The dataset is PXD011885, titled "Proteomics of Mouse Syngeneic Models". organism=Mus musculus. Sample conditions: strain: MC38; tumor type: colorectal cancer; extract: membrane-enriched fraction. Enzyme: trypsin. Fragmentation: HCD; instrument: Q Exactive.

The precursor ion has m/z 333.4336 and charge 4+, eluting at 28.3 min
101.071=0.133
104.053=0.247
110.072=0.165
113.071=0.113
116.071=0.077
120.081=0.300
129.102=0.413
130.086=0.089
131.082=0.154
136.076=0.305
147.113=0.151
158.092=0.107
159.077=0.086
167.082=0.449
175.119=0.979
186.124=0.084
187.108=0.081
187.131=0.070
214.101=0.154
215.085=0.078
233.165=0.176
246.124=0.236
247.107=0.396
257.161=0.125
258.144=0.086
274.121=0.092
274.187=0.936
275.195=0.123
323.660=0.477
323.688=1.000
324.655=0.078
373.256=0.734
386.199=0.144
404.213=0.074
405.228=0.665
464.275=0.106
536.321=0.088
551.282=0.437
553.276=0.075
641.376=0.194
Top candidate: GTGSTTGKPLHFK - highly likely, 90%
PTMs: none
Molecular formula: C59H95N17O18
Calculated mass: 1329.7041 Da
Intensity explained: 17%
Backbone bonds with an ion: 5 of 12
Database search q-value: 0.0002
Source protein: Peptidyl-prolyl cis-trans isomerase D (Ppid, Q9CR16)
Position in protein: 57-69
Species: Mus musculus
Precursor neutral mass: 1329.705 Da
Residues the ladder does not order: G1-T2, G3-T5, T6-G7, P9-F12
Annotation:
ion	m/z
y1	147.113
y5	641.376
y6^3	257.161
y8^2	464.275
b2	159.077
y1-H2O	129.102
y1-NH3	130.086
a2	131.082
Imm-H	110.072
Imm-F	120.081